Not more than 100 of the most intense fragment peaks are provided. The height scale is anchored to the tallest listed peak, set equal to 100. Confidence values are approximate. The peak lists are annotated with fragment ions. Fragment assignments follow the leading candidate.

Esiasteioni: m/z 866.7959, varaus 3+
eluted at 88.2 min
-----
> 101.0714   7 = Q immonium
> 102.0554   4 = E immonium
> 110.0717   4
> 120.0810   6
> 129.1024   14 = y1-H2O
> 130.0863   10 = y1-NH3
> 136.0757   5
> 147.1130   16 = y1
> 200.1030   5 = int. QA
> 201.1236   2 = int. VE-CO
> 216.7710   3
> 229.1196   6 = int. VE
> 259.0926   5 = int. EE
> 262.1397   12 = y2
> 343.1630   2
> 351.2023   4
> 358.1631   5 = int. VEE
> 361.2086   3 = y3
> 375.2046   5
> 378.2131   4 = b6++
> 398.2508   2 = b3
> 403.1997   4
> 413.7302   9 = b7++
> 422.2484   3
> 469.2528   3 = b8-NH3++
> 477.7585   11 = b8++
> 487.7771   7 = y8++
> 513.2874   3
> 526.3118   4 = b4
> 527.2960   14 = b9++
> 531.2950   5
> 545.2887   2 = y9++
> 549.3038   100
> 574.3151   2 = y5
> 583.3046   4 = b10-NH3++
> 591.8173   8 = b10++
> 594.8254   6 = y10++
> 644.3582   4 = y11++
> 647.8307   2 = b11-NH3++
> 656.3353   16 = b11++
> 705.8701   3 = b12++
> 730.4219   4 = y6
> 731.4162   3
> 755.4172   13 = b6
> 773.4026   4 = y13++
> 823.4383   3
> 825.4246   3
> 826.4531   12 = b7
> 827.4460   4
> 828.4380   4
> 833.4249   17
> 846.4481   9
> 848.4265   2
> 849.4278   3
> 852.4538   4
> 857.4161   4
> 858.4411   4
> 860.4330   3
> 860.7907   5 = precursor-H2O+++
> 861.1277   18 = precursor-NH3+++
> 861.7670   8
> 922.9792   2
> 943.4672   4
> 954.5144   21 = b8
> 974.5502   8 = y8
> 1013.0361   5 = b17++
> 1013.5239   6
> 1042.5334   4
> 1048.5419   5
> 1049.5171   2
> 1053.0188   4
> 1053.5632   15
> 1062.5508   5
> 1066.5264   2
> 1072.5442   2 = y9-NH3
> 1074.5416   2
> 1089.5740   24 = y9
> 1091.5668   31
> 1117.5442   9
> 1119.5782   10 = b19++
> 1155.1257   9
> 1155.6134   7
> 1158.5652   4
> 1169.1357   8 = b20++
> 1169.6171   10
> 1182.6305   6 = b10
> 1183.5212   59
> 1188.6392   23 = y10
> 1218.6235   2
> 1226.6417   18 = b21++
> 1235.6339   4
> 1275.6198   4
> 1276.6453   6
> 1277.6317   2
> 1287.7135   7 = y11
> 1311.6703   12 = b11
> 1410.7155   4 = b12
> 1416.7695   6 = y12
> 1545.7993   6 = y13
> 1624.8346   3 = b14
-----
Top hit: RLQQTQAQVEEVVDIMRVNVDK
Certainty: 0.99
Competing matches: none
Modified residues: none | Molecular formula: C109H188N34O37S | Calculated monoisotopic mass: 2597.3595 Da | Precursor error: +2.4 ppm | Bonds covered: 16 of 21 | Species: Mus musculus | Neutral mass: 2597.366 Da | Residues the ladder does not order: R1-Q3, T5-Q6, I15-M16, V18-N19

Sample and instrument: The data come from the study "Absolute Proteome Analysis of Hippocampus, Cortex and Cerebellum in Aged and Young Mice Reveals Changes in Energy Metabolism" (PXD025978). Sample species: Mus musculus. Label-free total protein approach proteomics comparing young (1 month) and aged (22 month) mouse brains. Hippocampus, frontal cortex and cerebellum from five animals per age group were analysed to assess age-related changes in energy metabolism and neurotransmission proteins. Recorded for this sample: strain: C57BL/10J; extract: SDS lysate, MED FASP LysC and trypsin digest. The peptides result from digestion with trypsin. Precursors were fragmented using HCD; instrument: Q Exactive HF.